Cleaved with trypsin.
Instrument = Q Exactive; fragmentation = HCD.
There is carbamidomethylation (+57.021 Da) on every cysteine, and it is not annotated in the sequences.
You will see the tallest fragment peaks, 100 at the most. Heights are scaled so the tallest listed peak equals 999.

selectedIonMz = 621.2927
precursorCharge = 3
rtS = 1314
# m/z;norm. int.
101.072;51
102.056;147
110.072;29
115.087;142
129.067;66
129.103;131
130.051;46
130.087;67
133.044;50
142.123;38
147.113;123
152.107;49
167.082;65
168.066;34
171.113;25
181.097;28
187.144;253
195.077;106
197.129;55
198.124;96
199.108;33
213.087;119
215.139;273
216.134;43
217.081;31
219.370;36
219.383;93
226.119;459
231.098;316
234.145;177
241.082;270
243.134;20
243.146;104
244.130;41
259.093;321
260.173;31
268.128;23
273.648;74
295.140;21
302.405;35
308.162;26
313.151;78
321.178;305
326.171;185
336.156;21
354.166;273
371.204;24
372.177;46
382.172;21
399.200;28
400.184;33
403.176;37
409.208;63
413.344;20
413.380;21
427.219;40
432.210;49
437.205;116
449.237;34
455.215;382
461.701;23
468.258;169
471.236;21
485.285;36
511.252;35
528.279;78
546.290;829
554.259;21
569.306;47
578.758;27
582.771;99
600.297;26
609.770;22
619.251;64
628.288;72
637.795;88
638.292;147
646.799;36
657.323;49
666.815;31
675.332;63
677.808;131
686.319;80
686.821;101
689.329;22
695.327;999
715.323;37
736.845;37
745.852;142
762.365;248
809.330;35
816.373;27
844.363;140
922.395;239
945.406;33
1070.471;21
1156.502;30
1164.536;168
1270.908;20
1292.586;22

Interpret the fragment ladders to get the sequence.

Neutral precursor mass: 1860.856 Da, from m/z 621.2927 at charge 3+.

y series | from C-terminus | start H2O + H+ (19.018):
y1 147.113: +128.095 = K
y2 234.145: +87.032 = S
y3 321.178: +87.033 = S
y4 449.237: +128.059 = Q
y5 546.290: +97.053 = P
y6 675.332: +129.042 = E
y7 762.365: +87.033 = S
y8 922.395: +160.030 = C(+57.02)
y? 1164.536: +242.141 = a gap that could be E + L/I, or K + N
y? 1292.586: +128.050 = Q
MH+ - last y ion: 569.28 = an open gap

Take a proton (1.007) as the start and read the b series from the N-terminus:
b2 259.093: +258.086 = a gap consistent with E + E
b3 372.177: +113.084 = L/I

The complement of y 1292.586 lies 198.11 from b 372.177: a gap that could be P + T

These steps get as far as [258.086 Da]L[198.11 Da]Q[242.141 Da]CSEPQSSK, leaving the gaps open. Any L could be I.

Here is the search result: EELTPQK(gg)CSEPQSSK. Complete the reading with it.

258.086: EE, 258.085 by calculation
198.11: TP, 198.100 by calculation
242.141: K(gg), 242.138 by calculation
The whole peptide comes to 1860.852 Da, against 1860.856 measured.

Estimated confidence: high, 99%
Interpreted peaks: 147.113 y1 | 234.145 y2 | 321.178 y3 | 449.237 y4 | 546.290 y5 | 273.648 y5++ | 675.332 y6 | 762.365 y7 | 922.395 y8 | 461.701 y8++ | 1164.536 y9 | 582.771 y9++ | 1292.586 y10 | 646.799 y10++ | 695.327 y11++ | 745.852 y12++ | 259.093 b2 | 372.177 b3 | 129.103 y1-H2O | 130.087 y1-NH3 | 216.134 y2-H2O | 432.210 y4-NH3 | 528.279 y5-H2O | 657.323 y6-H2O | 637.795 y10-H2O++ | 638.292 y10-NH3++ | 686.319 y11-H2O++ | 736.845 y12-H2O++ | 241.082 b2-H2O | 354.166 b3-H2O | 455.215 b4-H2O | 102.056 a1 | 231.098 a2 | 171.113 TP-CO internal | 181.097 TP-H2O internal | 187.144 LT-CO internal | 197.129 LT-H2O internal | 198.124 PQ-CO internal | 199.108 TP internal | 215.139 LT internal | 217.081 SE internal | 226.119 PQ internal | 243.134 EL internal | 295.140 PQS-H2O internal | 313.151 PQS internal | 371.204 QK(gg) internal | 400.184 PQSS internal | 403.176 K(gg)C internal | 468.258 PQK(gg) internal | 569.306 TPQK(gg) internal | 619.251 K(gg)CSE internal | 628.288 PQK(gg)C internal | 715.323 PQK(gg)CS internal | 844.363 PQK(gg)CSE internal | 101.072 Q immonium | 133.044 C(cam) immonium | 686.821 y11-H2O++ M+1